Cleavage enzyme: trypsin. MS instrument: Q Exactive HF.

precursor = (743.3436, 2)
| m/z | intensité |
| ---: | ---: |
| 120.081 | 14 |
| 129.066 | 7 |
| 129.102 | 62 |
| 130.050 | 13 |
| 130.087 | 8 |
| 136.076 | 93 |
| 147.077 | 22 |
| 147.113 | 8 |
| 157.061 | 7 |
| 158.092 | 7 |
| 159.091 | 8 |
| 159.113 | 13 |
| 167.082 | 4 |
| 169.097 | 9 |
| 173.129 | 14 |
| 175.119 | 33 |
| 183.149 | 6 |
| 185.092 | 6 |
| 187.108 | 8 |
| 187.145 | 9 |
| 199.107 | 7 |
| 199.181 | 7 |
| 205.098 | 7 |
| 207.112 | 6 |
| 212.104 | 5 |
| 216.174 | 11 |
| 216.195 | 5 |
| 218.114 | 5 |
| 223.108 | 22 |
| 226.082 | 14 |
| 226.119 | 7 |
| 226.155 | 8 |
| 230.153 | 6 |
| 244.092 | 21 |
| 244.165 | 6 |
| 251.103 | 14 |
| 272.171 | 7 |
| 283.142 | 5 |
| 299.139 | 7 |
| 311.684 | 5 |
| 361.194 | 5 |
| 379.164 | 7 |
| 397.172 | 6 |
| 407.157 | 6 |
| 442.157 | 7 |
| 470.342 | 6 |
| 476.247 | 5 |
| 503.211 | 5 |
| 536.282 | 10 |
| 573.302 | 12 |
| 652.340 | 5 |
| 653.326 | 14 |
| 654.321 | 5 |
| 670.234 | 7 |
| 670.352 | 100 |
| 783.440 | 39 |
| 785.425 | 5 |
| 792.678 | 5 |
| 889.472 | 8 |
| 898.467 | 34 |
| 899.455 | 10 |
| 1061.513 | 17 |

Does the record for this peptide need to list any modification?
No modifications to list.

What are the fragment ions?
175.119: y1 +R | 476.247: y4 +ATE | 573.302: y5 +P | 670.352: y6 +P | 783.440: y7 +L | 898.467: y8 +D | 1061.513: y9 +Y | 158.092: y1-NH3 | 652.340: y6-H2O | 653.326: y6-NH3 | 157.061: b2-H2O | 244.092: b3-H2O | 407.157: b4-H2O | 147.077: a2 | 169.097: internal PA | 223.108: internal SY-CO | 251.103: internal SY | 136.076: Imm-Y

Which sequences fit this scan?
SSSYYDLPPATER - firm

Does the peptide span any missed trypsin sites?
There are none.

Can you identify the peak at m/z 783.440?
The annotation at m/z 783.440 is y7, which stands for the last 7 residues (LPPATER), charge 1+.

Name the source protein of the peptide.
NADH-ubiquinone oxidoreductase 40 kDa subunit, mitochondrial (IFM46972_00825, A0A8H3RLM9, Aspergillus udagawae), residues 361 to 373; it is shared, with other genes numbering 5.

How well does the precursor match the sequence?
Expected m/z 743.3464; deviation -3.8 ppm.